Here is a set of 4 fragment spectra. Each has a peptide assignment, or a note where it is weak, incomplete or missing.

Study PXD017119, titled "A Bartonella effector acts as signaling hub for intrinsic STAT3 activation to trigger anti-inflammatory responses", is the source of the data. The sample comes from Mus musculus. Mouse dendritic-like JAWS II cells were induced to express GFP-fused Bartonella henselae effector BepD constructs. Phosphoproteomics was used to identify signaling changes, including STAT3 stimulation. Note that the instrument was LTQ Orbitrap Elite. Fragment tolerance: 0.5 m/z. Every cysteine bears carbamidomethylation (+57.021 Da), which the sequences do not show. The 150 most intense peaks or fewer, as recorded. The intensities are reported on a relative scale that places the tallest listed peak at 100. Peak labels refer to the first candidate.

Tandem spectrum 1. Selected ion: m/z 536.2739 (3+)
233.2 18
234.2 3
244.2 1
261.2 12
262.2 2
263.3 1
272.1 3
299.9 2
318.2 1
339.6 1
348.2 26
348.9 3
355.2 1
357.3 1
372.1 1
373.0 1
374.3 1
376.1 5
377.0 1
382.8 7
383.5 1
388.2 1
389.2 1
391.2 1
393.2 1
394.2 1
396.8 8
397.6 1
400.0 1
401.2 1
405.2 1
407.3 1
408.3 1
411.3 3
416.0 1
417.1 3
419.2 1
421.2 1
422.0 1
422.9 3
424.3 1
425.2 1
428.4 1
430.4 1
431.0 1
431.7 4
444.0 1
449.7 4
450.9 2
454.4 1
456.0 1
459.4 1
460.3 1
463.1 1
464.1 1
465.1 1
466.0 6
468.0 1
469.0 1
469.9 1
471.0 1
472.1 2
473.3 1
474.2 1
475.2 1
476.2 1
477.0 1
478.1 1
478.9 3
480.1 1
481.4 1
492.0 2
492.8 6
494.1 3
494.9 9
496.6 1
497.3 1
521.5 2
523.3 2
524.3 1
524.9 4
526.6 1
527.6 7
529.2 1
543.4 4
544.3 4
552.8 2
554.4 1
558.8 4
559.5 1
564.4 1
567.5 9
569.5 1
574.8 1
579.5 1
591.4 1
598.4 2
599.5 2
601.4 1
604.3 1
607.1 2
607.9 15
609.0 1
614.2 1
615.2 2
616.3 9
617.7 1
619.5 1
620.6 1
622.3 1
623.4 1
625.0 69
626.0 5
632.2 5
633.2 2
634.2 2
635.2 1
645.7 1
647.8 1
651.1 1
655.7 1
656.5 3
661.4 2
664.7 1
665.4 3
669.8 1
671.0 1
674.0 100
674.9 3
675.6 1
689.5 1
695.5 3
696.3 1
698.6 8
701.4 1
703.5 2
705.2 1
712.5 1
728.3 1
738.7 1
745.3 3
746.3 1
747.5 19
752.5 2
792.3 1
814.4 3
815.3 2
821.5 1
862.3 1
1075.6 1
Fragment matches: 272.1 [y2 +PR], 598.4 [y5 +GLR], 695.5 [y6 +P], 431.7 [y7++ +S[+79.9663]], 616.3 [y10++ +QQL], 674.0 [y11++ +D], 747.5 [y12++ +F], 261.2 [b2 +LF], 376.1 [b3 +D], 632.2 [b5 +QQ], 745.3 [b6 +L], 523.3 [y4-H2O], 382.8 [y7-H3PO4++], 567.5 [y10-H3PO4++], 625.0 [y11-H3PO4++], 698.6 [y12-H3PO4++], 814.4 [b7-H3PO4], 233.2 [a2], 348.2 [y6++ or a3], 377.0 [b3 iso1], 524.3 [y4-H2O iso1], 633.2 [b5 iso1], 696.3 [y6 iso1], 746.3 [b6 iso1], 815.3 [b7-H3PO4 iso1]
Likeliest peptide: LFDQQLS[+79.9663]PGLRPR, 99%
Precursor mass error: -1.8 ppm | Taxon: Mus musculus

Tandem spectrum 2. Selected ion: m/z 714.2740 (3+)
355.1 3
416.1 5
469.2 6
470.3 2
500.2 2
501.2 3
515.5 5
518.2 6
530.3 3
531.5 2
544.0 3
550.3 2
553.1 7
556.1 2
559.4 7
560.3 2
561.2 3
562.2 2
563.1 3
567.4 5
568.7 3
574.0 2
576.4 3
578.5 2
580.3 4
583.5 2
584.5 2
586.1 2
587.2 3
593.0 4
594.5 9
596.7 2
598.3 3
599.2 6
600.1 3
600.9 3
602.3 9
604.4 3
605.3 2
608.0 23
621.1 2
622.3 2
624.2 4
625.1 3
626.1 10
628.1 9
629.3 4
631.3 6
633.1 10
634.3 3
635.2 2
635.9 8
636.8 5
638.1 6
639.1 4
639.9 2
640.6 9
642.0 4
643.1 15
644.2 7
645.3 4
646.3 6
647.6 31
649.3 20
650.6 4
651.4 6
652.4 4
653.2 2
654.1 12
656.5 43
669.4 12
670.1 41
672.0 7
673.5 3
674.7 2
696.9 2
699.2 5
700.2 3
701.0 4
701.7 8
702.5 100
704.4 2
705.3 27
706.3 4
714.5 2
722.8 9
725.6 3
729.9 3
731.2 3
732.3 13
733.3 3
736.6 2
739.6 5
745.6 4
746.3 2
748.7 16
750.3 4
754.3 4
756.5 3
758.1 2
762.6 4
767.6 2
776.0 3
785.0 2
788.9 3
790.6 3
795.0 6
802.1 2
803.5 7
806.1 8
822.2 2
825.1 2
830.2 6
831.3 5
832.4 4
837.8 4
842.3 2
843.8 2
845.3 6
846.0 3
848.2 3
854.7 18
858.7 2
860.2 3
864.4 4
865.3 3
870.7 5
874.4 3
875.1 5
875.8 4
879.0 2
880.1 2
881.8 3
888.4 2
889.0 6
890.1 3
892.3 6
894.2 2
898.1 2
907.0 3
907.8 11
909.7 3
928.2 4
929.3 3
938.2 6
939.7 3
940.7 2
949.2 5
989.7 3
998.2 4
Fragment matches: 647.6 [y11++], 748.7 [y13++ +SD], 806.1 [y14++ +D], 854.7 [y15++ +P], 628.1 [b5-H2O], 633.1 [y5 or b17-H3PO4+++]
Likeliest peptide: EHS[+79.9663]PDSDTYHSGDDKNEK, 95%
Precursor mass error: -0.8 ppm | Taxon: Mus musculus

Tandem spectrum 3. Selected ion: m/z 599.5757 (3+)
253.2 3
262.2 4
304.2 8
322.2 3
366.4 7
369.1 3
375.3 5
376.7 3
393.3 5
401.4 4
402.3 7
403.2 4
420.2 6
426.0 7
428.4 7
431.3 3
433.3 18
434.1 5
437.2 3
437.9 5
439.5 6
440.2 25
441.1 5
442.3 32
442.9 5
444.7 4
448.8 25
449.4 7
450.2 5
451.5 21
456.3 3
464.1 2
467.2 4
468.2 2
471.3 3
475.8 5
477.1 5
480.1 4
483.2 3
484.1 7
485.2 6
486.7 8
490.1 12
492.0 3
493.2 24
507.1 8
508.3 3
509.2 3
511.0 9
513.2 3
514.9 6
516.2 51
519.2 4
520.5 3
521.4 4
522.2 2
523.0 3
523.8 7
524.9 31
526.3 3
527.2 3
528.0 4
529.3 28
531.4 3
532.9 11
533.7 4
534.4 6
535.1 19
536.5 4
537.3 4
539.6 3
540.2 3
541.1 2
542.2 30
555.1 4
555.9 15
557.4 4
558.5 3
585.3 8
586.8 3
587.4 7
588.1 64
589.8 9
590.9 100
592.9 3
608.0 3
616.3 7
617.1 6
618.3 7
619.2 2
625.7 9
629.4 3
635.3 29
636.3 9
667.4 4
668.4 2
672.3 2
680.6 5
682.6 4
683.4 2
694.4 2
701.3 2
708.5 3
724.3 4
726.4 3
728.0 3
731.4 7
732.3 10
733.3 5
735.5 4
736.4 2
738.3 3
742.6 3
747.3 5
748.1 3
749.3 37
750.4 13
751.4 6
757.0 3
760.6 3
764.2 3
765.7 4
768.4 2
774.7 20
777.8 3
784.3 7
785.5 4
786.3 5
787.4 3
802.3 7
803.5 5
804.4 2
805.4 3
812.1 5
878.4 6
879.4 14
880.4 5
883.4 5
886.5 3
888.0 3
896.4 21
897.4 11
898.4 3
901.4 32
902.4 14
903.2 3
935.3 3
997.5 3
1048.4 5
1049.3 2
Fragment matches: 304.2 [y2 +ER], 433.3 [y3 +E], 635.3 [y5 +SD], 749.3 [y6 +N], 896.4 [y7 +F], 448.8 [y7++], 542.2 [y9++ +SV], 253.2 [b2 +DH], 420.2 [b3 +S[+79.9663]], 802.3 [b7], 901.4 [b8 +V], 451.5 [b8++], 1048.4 [b9 +F], 524.9 [b9++], 625.7 [b11++ +NS], 732.3 [y6-NH3], 879.4 [y7-NH3], 442.3 [b8-H2O++], 532.9 [b10-H3PO4++ or y9-H2O++], 434.1 [y3 iso1], 636.3 [y5 iso1], 733.3 [y6-NH3 iso1], 750.4 [y6 iso1], 880.4 [y7-NH3 iso1], 897.4 [y7 iso1], 902.4 [b8 iso1], 1049.3 [b9 iso1]
Likeliest peptide: DHS[+79.9663]PTPSVFNSDEER, 70%; or DHSPT[+79.9663]PSVFNSDEER, 30%
Same sequence; the site is what is uncertain.
Taxon: Mus musculus

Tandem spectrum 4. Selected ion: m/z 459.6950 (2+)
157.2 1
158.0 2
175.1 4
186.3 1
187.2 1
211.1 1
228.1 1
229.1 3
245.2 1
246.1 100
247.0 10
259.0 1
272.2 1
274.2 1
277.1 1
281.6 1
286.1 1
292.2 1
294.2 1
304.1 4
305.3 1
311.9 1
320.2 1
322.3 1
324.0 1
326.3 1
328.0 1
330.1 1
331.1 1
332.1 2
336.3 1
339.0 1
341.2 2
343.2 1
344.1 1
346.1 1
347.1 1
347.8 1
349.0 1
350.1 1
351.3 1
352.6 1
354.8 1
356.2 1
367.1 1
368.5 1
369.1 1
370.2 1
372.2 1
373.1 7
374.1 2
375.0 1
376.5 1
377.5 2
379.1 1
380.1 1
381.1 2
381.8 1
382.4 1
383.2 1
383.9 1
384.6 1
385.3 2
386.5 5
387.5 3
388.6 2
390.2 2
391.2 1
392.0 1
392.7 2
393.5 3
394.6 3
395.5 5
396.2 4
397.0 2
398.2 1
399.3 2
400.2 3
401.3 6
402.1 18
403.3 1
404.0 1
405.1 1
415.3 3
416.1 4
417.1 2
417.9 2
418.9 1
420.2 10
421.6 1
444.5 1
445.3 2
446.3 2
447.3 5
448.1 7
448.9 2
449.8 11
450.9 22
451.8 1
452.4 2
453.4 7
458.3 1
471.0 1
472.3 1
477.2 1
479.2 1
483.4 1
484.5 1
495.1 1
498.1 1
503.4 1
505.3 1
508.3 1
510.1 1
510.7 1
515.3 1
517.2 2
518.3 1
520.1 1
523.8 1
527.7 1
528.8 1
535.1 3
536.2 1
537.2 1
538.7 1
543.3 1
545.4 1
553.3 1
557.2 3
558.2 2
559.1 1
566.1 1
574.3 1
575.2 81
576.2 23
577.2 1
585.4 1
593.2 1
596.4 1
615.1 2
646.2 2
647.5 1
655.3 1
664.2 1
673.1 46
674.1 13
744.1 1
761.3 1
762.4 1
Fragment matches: 175.1 [y1 +R], 246.1 [y2 +A], 448.1 [y4 +SD], 615.1 [y5 +S[+79.9663]], 304.1 [b2 +RF], 673.1 [b5 +S[+79.9663]SD], 229.1 [y2-NH3], 373.1 [b3-H3PO4], 575.2 [b5-H3PO4], 450.9 [parent-H2O++], 374.1 [b3-H3PO4 iso1], 576.2 [b5-H3PO4 iso1], 674.1 [b5 iso1]
Likeliest peptide: RFS[+79.9663]SDAR, 75%; or RFSS[+79.9663]DAR, 25%
Same sequence; the site is what is uncertain.
Taxon: Mus musculus